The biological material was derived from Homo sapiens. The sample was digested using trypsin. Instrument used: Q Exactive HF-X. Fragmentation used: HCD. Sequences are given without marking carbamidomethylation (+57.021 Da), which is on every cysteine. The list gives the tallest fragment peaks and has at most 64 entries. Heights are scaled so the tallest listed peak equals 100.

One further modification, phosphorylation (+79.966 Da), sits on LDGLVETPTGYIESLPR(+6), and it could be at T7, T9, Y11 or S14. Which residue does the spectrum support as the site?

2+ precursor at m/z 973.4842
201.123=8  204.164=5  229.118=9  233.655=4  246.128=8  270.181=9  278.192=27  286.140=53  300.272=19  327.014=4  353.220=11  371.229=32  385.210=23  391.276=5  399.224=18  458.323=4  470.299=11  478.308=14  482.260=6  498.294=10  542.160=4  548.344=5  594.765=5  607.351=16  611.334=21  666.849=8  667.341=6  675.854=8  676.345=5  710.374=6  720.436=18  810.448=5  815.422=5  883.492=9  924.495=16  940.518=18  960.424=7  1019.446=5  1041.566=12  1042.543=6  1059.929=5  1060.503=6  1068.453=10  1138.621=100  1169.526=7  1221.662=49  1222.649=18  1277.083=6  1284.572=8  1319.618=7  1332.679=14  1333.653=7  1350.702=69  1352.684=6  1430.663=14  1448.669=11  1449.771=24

A modification at T7 accounts for y9 at 1041.566 and y10 at 1138.621, whereas one at T9 does not. y8 at 940.518, y9 at 1041.566 and y10 at 1138.621 can be explained by T7 but not by Y11. When tested against y6 at 720.436, y8 at 940.518 and y10 at 1138.621, the placement at T7 holds and the placement at S14 does not. Modified at T7: LDGLVET(ph)PTGYIESLPR(+6).

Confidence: confident
Matched peaks: 201.123: a2; 229.118: b2; 270.181: internal GLV; 278.192: y2; 286.140: b3; 371.229: a4; 385.210: internal DGLV; 391.276: y3; 399.224: b4; 470.299: a5; 478.308: y4; 498.294: b5; 607.351: y5; 611.334: y11-H3PO4++; 675.854: y12-H3PO4++; 710.374: b7-H3PO4; 720.436: y6; 810.448: y15-H3PO4++; 883.492: y7; 924.495: p-H3PO4++; 940.518: y8; 1041.566: y9; 1138.621: y10; 1221.662: y11-H3PO4; 1350.702: y12-H3PO4; 1430.663: y12-H2O; 1448.669: y12; 1449.771: y13-H3PO4